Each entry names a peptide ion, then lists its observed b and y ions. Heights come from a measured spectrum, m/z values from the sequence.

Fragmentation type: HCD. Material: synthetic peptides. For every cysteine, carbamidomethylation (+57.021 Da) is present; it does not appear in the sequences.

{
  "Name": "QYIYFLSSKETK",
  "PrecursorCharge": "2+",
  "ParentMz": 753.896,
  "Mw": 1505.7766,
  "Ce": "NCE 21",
  "MZ": [147.113, 248.160, 292.129, 377.203, 405.213, 505.298, 551.793, 568.277, 592.330, 608.335, 679.362, 680.843, 689.866, 715.345, 792.446, 828.429, 939.515, 1102.578, 1215.662, 1259.631, 1360.678],
  "height": [0.130, 0.730, 0.860, 0.170, 0.790, 0.050, 0.170, 0.160, 0.240, 0.220, 0.610, 0.030, 0.110, 0.150, 0.590, 0.140, 0.590, 1.000, 0.580, 0.230, 0.040],
  "ion": ["y1", "y2", "b2", "y3", "b3", "y4", "y9++", "b4", "y5", "y10++", "y6", "b11++", "y11++", "b5", "y7", "b6", "y8", "y9", "y10", "b10", "b11"]
}

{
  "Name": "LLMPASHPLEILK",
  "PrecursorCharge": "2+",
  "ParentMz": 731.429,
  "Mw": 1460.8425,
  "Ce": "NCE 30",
  "MZ": [147.113, 227.175, 260.197, 358.216, 373.281, 425.263, 468.779, 502.324, 504.298, 545.292, 552.824, 615.408, 618.344, 674.886, 712.460, 750.397, 849.519, 936.551, 1007.588, 1089.576, 1104.641, 1202.660, 1235.682, 1315.744],
  "height": [0.100, 0.760, 0.090, 0.040, 0.050, 0.020, 0.050, 0.020, 0.060, 0.010, 1.000, 0.010, 0.400, 0.020, 0.340, 0.030, 0.080, 0.100, 0.080, 0.070, 0.720, 0.040, 0.120, 0.020],
  "ion": ["y1", "b2", "y2", "b3", "y3", "y7++", "y8++", "y4", "y9++", "b10++", "y10++", "y5", "y11++", "y12++", "y6", "b7", "y7", "y8", "y9", "b10", "y10", "b11", "y11", "b12"]
}

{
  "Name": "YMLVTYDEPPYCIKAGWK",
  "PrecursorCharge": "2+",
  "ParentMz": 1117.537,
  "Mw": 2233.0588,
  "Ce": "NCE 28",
  "MZ": [295.111, 390.214, 408.195, 461.251, 507.264, 589.346, 608.311, 610.318, 864.409, 886.401, 913.943, 970.485, 1036.005, 1219.629, 1348.672, 1463.699, 1727.810],
  "height": [0.390, 0.130, 0.590, 0.070, 0.140, 0.080, 0.060, 0.080, 0.150, 0.060, 0.150, 0.160, 0.040, 1.000, 0.190, 0.210, 0.140],
  "ion": ["b2", "y3", "b3", "y4", "b4", "y5", "b5", "y10++", "y14++", "b7", "y15++", "y16++", "y17++", "y10", "y11", "y12", "y14"]
}

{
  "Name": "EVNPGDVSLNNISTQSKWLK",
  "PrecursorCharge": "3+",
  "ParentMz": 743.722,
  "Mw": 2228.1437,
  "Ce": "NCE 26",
  "MZ": [147.113, 229.118, 343.161, 446.276, 489.274, 659.859, 716.401, 759.917, 809.452, 866.965, 895.476, 944.002, 977.541, 1001.024, 1090.625],
  "height": [0.041, 0.123, 0.151, 0.027, 0.027, 0.041, 0.055, 0.233, 0.151, 0.096, 0.178, 1.000, 0.096, 0.315, 0.014],
  "ion": ["y1", "b2", "b3", "y3", "y8++", "y11++", "y12++", "y13++", "y14++", "y15++", "y16++", "y17++", "y8", "y18++", "y9"]
}

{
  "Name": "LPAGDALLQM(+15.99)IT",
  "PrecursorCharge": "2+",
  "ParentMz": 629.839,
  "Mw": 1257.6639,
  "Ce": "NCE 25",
  "MZ": [120.066, 233.150, 380.185, 454.230, 508.244, 525.267, 621.328, 638.351, 751.435, 879.493, 1026.529, 1139.613],
  "height": [0.064, 0.213, 0.149, 0.043, 0.085, 0.085, 0.149, 0.277, 0.277, 0.617, 1.000, 0.043],
  "ion": ["y1", "y2", "y3", "b5", "y4", "b6", "y5", "b7", "b8", "b9", "b10", "b11"]
}